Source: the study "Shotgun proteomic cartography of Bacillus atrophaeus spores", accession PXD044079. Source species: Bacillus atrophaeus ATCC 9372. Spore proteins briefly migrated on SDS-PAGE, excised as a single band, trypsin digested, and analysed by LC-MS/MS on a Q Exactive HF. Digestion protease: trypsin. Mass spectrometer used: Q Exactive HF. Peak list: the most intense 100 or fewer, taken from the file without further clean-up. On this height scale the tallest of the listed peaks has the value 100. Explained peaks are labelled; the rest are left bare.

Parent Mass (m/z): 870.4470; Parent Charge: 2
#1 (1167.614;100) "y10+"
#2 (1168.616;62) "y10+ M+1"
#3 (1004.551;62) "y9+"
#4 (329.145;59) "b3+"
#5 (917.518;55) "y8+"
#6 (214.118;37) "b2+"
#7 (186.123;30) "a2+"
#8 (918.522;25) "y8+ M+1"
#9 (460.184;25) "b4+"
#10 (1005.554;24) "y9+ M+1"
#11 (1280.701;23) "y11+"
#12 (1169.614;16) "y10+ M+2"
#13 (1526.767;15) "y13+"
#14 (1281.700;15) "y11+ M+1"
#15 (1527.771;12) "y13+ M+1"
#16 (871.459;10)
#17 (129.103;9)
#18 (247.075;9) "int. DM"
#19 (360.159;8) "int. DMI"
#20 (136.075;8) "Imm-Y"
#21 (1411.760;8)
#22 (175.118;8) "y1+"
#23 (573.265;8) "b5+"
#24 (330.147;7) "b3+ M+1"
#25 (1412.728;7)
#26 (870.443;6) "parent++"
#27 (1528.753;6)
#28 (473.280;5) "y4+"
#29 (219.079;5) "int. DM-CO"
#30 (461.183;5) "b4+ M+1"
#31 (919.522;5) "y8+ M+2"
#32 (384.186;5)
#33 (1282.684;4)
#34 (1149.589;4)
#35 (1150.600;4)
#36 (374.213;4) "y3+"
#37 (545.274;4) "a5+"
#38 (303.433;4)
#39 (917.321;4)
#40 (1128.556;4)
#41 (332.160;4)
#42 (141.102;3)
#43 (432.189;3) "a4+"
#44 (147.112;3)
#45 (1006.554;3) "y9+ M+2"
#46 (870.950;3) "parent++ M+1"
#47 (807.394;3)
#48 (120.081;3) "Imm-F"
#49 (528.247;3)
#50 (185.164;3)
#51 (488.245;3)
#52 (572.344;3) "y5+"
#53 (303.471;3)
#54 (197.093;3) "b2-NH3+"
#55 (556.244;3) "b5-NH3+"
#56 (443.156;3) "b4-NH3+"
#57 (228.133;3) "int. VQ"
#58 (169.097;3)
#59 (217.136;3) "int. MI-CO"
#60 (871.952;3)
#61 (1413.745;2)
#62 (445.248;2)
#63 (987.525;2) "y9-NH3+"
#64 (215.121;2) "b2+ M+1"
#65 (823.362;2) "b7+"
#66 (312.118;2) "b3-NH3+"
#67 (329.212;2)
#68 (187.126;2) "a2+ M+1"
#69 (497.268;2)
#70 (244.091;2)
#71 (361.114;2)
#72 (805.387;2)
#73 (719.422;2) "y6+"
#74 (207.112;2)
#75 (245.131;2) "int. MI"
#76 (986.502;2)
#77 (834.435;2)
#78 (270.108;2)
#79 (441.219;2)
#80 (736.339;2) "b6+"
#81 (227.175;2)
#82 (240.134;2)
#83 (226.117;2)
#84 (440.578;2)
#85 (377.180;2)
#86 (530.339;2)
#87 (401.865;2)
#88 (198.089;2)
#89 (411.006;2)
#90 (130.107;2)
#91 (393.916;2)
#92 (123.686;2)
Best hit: NVDMIYSPTFVVQAR 99%
Modified residues: none
Elemental formula: C78H122N20O23S
Calculated mass: 1738.8712 Da
Error: +4.7 ppm
Protein: Carboxylesterase (BATR1942_14775, A0ABN3ZEH5)
Observed mass: 1738.879 Da
Order taken from the database: N1-V2, P8-T9, Q13-A14